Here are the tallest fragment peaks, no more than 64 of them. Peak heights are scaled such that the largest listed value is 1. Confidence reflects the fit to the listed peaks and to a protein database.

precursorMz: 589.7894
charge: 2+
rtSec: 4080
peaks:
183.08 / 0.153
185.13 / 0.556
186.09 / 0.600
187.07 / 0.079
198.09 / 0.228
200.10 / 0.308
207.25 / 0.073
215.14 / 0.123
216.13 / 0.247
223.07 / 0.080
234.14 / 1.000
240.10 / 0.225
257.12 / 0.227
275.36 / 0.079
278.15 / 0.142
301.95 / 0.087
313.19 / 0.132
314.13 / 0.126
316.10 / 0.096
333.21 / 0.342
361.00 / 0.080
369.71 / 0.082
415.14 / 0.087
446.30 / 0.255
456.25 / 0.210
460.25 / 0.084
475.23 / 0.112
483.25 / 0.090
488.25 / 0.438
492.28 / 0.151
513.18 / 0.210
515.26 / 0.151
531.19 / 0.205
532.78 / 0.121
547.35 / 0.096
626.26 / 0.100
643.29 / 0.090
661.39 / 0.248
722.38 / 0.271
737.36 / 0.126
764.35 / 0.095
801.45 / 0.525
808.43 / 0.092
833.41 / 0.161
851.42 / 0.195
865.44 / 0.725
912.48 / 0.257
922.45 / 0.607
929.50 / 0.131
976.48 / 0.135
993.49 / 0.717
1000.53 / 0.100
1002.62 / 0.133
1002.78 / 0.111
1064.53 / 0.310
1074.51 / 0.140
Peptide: NAAAETETLMK (prob. 0.99)
Mods: none | Formula: C48H83N13O19S | Precursor error: -0.5 ppm | Share of listed intensity explained: 33% | Cleavages seen: 7 of 10 | Protein's organism: Chlorobaculum tepidum
Peak labels: b2 186.09 | b3-NH3 240.10 | b3 257.12 | y2 278.15 | internal ETLM 475.23 | y9-H2O^2+ 488.25 | y4 492.28 | y6 722.38 | y7-H2O 833.41 | y7 851.42 | y8 922.45 | y9 993.49 | y10 1064.53
Probable co-eluting peptide: IAQGM[+15.9949]NTLVSK/2 at m/z 589.32, with b2 185.13 | y2 234.14 | b3 313.19 | y3 333.21 | y4 446.30 | y5 547.35 | y6 661.39 | y7 808.43 | y8 865.44

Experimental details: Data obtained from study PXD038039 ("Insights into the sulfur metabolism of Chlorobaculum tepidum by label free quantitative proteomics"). The sample was prepared from Chlorobaculum tepidum TLS. Sample details: material: whole cell lysate; time: 40 hours post incubation. The proteins underwent trypsin digestion. The experiment used HCD for fragmentation.